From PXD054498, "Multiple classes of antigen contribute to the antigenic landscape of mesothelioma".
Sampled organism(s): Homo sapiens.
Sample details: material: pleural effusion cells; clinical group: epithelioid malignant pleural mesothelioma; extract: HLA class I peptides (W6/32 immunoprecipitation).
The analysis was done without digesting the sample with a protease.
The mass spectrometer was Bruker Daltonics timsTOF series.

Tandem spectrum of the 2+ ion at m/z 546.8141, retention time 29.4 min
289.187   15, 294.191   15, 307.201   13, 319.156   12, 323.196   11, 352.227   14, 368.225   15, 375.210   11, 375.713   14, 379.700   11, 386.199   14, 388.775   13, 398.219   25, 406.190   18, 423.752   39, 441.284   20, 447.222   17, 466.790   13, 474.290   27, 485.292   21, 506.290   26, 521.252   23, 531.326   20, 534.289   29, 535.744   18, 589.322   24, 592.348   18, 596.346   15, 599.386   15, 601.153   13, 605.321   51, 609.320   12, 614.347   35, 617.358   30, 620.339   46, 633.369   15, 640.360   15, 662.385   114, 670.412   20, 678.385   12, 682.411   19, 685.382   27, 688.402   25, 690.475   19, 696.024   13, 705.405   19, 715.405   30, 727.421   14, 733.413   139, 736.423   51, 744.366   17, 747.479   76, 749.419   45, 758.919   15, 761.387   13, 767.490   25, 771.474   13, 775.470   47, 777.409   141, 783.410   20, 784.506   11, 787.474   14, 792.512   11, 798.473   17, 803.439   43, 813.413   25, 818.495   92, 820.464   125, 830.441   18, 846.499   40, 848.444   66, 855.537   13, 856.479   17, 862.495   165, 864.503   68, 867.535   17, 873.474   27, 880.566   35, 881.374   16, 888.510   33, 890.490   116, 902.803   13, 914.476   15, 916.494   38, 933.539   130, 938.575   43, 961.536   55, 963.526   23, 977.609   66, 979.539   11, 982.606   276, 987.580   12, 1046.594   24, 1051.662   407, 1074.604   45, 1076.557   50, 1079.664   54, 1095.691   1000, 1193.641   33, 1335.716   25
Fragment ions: 736.423 is y6; 864.503 is y7; 977.609 is y8; 485.292 is b4; 614.347 is b5; 777.409 is b6; 890.490 is b7; 961.536 is b8; 846.499 is y7-H2O; 423.752 is y7-H2O²⁺; 596.346 is b5-H2O; 873.474 is b7-NH3; 749.419 is a6; 862.495 is a7; 933.539 is a8
Call: DLKKEYLAL, 0.90
Mods: none
Molecular formula: C51H85N11O15
Calculated monoisotopic mass: 1091.6227 Da
Precursor error: -8.2 ppm
Matched intensity: 21%
Bonds covered: 8 of 8
Organism: Homo sapiens
Precursor neutral mass: 1091.614 Da